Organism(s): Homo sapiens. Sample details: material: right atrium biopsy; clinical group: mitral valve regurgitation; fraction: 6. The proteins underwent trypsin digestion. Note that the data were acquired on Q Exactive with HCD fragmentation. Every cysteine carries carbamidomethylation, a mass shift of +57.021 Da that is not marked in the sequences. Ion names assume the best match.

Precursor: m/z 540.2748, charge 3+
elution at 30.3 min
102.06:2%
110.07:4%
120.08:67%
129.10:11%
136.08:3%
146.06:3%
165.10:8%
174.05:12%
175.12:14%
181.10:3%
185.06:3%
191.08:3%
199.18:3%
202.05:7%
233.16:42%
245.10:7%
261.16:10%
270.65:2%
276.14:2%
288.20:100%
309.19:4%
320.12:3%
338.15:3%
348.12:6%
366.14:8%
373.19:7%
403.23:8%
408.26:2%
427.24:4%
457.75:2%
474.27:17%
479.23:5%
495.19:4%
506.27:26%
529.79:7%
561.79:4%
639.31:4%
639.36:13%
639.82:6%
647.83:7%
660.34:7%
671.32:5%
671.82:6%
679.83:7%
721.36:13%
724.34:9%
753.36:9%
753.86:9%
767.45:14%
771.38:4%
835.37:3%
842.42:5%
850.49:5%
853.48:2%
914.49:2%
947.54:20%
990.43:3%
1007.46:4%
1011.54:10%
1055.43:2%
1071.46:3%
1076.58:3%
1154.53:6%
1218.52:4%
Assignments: y1+ 175.12, y2+ 288.20, y3+ 403.23, y4++ 270.65, y6+ 767.45, y7+ 914.49, y7++ 457.75, y8+ 1011.54, y8++ 506.27, y10++ 679.83, y11++ 753.36, b2+ 261.16, b3+ 479.23, y7-CH4SO+ 850.49, y8-CH4SO+ 947.54, y8-CH4SO++ 474.27, y9-CH4SO+ 1076.58, y9-H2O++ 561.79, y10-CH4SO++ 647.83, y10-NH3++ 671.32, y11-CH4SO++ 721.36, a2+ 233.16, int PM[Oxidation] 245.10, int M[Oxidation]K 276.14, int W[Dioxidation]E-CO 320.12, int FW[Dioxidation]-CO 338.15, int W[Dioxidation]E 348.12, int FW[Dioxidation] 366.14, int PM[Oxidation]K 373.19, int FW[Dioxidation]E 495.19, int PM[Oxidation]KVHD 724.34, immonium E 102.06, immonium H 110.07, immonium F 120.08, y10-NH3++ isotope 671.82, y11++ isotope 753.86
Possible sequences:
#1 LFW[Dioxidation]EPM[Oxidation]KVHDIR	90%
Share of listed intensity explained: 77%
Stretches of unproven order: K7-V8